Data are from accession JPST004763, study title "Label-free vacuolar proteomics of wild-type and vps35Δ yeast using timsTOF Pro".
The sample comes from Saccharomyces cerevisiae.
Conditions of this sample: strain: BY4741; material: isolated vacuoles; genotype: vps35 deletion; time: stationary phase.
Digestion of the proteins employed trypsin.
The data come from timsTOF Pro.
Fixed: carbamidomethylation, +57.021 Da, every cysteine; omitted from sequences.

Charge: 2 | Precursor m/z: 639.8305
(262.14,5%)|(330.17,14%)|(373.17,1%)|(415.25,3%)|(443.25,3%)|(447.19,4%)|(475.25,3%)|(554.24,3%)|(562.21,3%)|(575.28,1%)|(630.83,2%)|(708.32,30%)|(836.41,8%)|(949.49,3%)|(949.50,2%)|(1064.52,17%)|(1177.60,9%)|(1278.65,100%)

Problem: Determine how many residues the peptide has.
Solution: It has 11 residues.

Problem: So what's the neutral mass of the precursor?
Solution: 1277.646 Da; that is (m/z − 1.00728) times 2.

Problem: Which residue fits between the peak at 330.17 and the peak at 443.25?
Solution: Measured gap 113.08 versus residue mass 113.08: a match to leucine or isoleucine (L/I).

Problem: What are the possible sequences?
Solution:
  TLDIKPGYEDK - 99%

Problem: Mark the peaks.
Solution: y_2 = 262.14, y_4 = 554.24, y_6 = 708.32, y_7 = 836.41, y_8 = 949.50, y_8++ = 475.25, y_9 = 1064.52, y_10 = 1177.60, b_3 = 330.17, b_4 = 443.25, y_3-H2O = 373.17, a_4 = 415.25, parent-H2O++ = 630.83, parent = 1278.65, int. PGYE = 447.19, int. PGYED = 562.21

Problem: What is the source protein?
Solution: ATP-dependent permease PDR12 (PDR12, Q02785), residues 416 to 426.